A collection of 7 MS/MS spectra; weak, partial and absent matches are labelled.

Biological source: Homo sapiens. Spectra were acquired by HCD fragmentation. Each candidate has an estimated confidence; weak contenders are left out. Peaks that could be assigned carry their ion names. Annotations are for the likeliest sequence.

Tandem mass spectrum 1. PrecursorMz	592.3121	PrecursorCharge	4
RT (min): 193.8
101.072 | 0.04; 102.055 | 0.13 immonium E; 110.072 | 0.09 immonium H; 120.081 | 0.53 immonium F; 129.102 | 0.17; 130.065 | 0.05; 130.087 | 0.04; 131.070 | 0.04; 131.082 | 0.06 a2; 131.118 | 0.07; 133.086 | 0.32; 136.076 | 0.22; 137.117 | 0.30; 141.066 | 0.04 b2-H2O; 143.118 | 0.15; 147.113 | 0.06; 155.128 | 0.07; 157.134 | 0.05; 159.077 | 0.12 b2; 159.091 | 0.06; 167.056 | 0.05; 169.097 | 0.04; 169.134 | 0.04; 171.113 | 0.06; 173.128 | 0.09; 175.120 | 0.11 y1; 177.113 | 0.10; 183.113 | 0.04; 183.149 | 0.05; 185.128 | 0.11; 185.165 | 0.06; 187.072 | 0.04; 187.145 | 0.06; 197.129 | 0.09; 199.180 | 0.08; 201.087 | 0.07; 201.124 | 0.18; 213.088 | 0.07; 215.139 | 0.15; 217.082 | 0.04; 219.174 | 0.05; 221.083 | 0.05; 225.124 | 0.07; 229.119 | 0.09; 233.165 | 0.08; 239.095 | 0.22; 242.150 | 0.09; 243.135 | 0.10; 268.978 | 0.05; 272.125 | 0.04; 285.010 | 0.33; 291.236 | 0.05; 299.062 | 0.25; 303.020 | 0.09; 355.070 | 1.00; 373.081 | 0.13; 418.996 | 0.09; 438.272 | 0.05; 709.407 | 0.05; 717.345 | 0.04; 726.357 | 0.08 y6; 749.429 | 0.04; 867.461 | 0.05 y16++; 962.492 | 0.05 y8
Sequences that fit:
#1 TGVDLFGTTDAVVKHVLEGHDR, low

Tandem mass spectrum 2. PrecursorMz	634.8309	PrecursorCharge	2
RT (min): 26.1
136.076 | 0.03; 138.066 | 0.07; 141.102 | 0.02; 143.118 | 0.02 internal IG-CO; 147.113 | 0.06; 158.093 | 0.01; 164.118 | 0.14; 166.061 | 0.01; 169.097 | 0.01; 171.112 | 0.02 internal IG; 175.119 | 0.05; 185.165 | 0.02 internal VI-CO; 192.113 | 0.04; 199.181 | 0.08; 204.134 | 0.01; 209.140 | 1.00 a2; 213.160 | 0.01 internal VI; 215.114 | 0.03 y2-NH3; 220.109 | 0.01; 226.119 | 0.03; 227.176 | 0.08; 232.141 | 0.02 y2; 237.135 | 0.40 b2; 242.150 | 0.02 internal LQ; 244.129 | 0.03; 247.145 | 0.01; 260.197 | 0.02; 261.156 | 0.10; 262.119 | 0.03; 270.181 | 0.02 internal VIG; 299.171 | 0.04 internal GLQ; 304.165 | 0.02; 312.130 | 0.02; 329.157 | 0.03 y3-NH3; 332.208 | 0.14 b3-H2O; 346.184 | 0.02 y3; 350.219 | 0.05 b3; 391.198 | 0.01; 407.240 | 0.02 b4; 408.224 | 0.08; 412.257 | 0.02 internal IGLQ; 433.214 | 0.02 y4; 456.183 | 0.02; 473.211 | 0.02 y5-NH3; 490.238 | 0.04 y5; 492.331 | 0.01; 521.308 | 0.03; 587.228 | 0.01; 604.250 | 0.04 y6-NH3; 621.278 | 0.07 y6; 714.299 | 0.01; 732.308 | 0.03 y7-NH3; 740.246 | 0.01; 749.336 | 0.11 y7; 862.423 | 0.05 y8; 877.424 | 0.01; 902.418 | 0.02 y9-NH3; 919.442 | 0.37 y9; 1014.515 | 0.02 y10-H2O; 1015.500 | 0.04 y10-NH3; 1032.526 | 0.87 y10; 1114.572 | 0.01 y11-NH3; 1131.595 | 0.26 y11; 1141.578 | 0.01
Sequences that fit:
#1 HVIGLQMGSNRG, high
Modifications: none
Chemical formula: C52H89N19O16S
Residues the ladder does not order: R11-G12

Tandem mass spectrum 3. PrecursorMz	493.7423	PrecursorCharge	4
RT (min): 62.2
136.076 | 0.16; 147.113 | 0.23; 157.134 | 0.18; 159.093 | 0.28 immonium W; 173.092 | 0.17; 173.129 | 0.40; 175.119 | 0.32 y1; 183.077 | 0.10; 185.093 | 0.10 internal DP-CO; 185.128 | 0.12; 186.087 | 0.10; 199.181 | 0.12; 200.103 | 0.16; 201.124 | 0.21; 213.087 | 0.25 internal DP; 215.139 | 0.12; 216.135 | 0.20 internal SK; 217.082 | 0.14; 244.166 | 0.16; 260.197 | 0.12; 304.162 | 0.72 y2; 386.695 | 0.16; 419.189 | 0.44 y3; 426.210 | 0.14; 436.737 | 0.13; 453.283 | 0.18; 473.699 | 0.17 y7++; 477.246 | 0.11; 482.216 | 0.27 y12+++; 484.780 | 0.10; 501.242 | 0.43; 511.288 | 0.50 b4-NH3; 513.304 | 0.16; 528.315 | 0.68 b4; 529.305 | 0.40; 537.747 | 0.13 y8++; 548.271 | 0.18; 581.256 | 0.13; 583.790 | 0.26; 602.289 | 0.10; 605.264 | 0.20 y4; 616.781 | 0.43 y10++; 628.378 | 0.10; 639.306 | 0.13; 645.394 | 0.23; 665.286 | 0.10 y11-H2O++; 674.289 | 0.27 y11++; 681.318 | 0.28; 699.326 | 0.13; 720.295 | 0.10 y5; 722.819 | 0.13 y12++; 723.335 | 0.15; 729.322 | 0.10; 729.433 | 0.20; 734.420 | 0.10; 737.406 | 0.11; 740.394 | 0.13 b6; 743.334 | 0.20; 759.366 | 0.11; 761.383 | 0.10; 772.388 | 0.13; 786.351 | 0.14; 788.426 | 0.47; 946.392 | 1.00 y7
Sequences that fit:
#1 [Carbamyl]-KIKDPDASKPEDWDER, high
Modifications: carbamylation on the N-terminus
Chemical formula: C84H130N24O31
Residues the ladder does not order: K1-D4, A7-S8, P10-E11

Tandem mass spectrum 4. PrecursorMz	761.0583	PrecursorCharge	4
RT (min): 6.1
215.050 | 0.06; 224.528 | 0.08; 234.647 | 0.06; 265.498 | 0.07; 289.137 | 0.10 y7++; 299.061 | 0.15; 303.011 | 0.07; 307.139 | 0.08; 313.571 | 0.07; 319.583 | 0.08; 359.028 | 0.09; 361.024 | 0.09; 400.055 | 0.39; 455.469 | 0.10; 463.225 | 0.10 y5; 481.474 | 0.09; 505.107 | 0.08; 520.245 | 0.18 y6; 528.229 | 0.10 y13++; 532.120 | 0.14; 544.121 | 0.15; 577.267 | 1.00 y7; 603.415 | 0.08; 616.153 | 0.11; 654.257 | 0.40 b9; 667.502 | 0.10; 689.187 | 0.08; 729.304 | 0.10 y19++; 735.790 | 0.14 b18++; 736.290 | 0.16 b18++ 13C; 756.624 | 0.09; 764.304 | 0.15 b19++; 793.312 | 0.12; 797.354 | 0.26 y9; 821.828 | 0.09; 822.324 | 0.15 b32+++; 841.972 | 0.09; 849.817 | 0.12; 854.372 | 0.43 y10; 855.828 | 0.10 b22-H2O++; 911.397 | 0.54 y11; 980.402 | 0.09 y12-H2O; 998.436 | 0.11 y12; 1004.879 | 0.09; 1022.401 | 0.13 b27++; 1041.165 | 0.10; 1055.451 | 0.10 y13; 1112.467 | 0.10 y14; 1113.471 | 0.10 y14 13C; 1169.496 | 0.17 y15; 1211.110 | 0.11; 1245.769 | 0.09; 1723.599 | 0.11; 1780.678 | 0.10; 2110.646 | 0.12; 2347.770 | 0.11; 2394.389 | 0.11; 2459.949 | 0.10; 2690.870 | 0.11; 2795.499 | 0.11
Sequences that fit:
#1 GHSGGSGGGHSGGSGGNYGGGSGSGGGSGGGYGGGSGSR, fairly high
Modifications: none
Chemical formula: C115H169N47O52
Residues the ladder does not order: G1-G9, H10-Y18, G21-S24, G31-Y32, G35-R39

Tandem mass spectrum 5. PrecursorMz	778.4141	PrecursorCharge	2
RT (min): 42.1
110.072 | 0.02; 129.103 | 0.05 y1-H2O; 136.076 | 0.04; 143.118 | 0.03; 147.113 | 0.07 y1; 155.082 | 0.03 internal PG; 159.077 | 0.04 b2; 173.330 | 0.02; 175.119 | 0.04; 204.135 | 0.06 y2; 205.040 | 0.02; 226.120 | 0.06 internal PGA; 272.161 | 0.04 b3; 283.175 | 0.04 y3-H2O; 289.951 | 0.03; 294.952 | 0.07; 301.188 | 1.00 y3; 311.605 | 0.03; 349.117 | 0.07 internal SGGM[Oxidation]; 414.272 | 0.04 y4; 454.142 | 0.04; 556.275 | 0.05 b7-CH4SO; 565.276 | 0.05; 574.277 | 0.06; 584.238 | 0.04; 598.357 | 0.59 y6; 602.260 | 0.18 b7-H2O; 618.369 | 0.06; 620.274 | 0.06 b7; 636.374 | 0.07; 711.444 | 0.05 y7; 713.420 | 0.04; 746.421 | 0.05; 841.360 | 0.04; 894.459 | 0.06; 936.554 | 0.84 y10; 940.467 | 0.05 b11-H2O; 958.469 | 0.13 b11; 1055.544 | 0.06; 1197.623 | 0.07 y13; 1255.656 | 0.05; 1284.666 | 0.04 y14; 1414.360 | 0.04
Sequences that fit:
#1 TGLSGGM[Oxidation]PGALPSLPGK, high
Modifications: oxidation on M7
Chemical formula: C67H114N18O22S
Residues the ladder does not order: T1-G2, G5-M7, P8-A10, P12-S13

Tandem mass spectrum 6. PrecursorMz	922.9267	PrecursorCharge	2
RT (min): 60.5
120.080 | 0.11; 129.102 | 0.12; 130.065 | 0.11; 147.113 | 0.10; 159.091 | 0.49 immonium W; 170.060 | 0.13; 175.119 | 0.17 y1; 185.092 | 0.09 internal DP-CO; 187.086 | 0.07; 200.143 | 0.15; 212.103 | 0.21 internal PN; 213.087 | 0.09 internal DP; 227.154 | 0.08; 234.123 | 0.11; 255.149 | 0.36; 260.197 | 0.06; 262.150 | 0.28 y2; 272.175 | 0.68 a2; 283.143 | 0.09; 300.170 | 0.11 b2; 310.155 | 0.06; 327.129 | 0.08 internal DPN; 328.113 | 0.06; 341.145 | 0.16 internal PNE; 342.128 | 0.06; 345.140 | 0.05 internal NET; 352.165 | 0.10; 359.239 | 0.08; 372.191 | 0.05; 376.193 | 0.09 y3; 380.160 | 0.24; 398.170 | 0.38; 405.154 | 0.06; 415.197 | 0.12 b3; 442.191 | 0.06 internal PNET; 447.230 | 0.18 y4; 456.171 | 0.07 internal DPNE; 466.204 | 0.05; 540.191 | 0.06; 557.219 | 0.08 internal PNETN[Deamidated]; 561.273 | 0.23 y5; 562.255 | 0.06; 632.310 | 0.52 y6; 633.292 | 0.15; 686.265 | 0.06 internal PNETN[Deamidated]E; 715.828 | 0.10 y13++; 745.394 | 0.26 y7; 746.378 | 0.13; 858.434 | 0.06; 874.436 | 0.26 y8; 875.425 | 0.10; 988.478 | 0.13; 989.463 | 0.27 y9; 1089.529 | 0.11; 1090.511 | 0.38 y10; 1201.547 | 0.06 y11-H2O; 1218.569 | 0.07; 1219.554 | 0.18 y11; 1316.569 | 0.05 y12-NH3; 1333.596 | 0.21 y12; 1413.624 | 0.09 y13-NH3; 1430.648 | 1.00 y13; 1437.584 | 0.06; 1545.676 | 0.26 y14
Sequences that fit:
#1 WLDPNETN[Deamidated]EIANANSR, fairly high
Modifications: deamidation on N8
Chemical formula: C77H117N23O30
Residues the ladder does not order: W1-L2

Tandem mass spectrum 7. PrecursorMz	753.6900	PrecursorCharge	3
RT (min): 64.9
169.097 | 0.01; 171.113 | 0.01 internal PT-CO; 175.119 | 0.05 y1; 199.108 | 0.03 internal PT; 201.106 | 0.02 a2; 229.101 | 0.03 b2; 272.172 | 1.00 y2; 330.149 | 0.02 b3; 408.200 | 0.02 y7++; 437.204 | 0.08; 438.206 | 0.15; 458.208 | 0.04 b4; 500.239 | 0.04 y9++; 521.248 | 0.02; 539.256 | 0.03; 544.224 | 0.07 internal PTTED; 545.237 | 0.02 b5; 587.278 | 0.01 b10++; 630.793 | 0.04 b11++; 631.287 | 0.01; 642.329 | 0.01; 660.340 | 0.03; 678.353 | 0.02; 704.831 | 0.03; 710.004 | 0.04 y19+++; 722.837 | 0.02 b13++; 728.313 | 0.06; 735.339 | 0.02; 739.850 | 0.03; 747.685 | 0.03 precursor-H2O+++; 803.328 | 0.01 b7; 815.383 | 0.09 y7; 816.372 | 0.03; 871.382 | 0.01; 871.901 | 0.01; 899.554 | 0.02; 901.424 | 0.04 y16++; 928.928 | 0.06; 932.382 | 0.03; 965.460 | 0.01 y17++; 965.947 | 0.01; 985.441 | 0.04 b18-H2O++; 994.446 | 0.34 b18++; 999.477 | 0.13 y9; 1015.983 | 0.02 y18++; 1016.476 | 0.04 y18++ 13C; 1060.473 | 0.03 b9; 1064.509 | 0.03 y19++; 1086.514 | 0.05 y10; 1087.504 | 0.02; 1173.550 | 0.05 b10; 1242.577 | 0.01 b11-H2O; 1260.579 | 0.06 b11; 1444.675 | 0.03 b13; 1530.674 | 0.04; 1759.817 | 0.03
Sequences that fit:
#1 MPTQSEEEKLSPSPTTEDPR, high
Modifications: none
Chemical formula: C93H151N25O38S
Residues the ladder does not order: E8-K9, P12-S13, P14-D18